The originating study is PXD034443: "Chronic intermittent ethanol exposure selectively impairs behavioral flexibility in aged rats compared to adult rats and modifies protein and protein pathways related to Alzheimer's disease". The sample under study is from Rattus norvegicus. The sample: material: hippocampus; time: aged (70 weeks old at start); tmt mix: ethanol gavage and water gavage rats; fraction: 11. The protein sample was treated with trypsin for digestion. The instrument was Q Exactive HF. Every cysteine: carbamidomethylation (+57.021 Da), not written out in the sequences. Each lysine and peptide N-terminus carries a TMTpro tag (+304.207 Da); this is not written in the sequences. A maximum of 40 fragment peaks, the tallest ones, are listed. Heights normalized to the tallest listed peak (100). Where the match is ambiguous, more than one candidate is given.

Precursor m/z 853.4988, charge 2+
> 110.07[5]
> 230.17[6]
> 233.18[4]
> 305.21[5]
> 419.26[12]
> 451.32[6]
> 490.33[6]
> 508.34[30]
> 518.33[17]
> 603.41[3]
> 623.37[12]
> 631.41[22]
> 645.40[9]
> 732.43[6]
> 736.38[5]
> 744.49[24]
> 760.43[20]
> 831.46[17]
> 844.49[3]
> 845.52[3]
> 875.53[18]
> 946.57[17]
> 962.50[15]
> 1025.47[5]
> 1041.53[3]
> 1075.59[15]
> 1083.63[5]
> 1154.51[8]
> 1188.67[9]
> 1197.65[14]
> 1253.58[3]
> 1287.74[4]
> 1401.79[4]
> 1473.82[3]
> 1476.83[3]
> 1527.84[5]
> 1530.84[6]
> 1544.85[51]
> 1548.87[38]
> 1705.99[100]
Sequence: NVILMAHDGK, 99%
Modified residues: only the fixed ones | Explained intensity: 68% | Observed mass: 1704.983 Da
Fragment annotation: 110.07 H immonium; 305.21 tag ion; 419.26 b1; 451.32 y1; 490.33 a2; 508.34 y2; 518.33 b2; 603.41 a3; 623.37 y3; 631.41 b3; 744.49 b4; 760.43 y4; 831.46 y5; 844.49 p-H2O++; 875.53 b5; 946.57 b6; 962.50 y6; 1075.59 y7; 1083.63 b7; 1188.67 y8; 1287.74 y9; 1705.99 p